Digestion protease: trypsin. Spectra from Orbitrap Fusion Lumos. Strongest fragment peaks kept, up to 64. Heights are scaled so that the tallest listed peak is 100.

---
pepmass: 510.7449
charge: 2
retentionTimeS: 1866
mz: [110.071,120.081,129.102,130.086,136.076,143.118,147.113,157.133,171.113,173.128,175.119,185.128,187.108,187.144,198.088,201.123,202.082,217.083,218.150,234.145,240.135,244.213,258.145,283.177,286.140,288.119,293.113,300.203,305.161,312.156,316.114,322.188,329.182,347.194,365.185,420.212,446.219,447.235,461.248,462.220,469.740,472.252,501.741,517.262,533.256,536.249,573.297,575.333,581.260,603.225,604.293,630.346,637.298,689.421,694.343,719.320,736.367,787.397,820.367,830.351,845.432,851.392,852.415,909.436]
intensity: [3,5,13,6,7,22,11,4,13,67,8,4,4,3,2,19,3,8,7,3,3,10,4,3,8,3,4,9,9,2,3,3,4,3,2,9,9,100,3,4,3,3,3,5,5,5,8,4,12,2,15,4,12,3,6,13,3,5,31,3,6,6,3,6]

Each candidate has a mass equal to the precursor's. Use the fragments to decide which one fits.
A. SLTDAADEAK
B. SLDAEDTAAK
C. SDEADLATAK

Candidate A.

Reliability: 0.99
Peak identities: y1-H2O+ (129.102), y1-NH3+ (130.086), y1+ (147.113), a2+ (173.128), b2+ (201.123), y2+ (218.150), internal TDA (288.119), internal ADE (316.114), y3-H2O+ (329.182), y3+ (347.194), y4+ (462.220), p-H2O++ (501.741), y5+ (533.256), y6+ (604.293), y7+ (719.320), y8+ (820.367)